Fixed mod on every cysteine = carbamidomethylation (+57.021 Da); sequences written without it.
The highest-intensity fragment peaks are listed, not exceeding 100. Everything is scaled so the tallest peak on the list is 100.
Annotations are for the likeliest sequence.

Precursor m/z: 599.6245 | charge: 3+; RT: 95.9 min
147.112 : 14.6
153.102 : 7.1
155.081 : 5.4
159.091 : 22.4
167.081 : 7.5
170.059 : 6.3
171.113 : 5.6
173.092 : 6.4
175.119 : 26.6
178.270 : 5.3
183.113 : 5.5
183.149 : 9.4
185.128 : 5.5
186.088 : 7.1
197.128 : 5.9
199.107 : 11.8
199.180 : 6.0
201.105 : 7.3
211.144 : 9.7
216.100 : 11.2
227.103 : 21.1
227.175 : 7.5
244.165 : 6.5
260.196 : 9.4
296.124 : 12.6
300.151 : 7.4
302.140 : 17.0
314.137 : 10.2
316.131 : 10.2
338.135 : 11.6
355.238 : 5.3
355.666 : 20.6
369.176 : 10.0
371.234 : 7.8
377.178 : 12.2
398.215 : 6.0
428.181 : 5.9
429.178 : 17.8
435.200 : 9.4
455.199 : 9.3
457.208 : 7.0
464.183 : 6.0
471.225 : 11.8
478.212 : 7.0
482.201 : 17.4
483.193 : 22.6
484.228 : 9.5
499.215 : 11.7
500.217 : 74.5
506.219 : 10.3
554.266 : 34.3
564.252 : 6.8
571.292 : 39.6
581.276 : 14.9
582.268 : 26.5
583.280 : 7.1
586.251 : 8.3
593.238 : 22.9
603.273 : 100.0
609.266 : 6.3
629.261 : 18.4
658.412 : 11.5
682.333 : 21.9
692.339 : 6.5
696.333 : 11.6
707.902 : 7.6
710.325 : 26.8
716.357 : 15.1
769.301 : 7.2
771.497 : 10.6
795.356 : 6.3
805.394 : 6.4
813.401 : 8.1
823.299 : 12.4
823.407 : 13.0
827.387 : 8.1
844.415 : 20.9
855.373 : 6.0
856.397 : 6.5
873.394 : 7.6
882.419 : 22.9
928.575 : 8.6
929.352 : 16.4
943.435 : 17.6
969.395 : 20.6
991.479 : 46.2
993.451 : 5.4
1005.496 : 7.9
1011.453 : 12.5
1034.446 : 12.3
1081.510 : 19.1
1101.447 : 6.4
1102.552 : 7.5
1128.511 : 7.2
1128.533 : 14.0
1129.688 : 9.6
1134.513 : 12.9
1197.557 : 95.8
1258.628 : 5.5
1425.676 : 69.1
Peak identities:
* 175.12 = y1
* 377.18 = y3
* 506.22 = y4
* 603.27 = y5
* 302.14 = y5++
* 716.36 = y6
* 844.42 = y7
* 991.48 = y8
* 1128.53 = y9
* 1425.68 = y12
* 1081.51 = b9
* 586.25 = y5-NH3
* 827.39 = y7-NH3
* 296.12 = internal PES-H2O
* 314.14 = internal PES
* 435.20 = internal PEAH
* 484.23 = internal AHFQ
* 582.27 = internal PEAHF
* 710.33 = internal PEAHFQ
Leading candidate: (pyro)-QFLPEAHFQIPESDR
Confidence: firm, 99%
PTMs: cyclisation to pyroglutamate on the N-terminus | Monoisotopic mass: 1795.8529 Da | Share of listed intensity explained: 31% | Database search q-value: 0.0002 | Precursor neutral mass: 1795.852 Da | Residues the ladder does not order: Q1-L3, P4-A6, S13-D14

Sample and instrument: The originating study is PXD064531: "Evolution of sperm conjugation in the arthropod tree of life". Recorded for this sample: organism: Cuerna striata; material: spermatostyles (pooled from several males); extract: SDS-PAGE gel slice, in-gel tryptic digest; fraction: gel slice 2. Proteins were subjected to digestion with trypsin. The instrument was Orbitrap Fusion Lumos.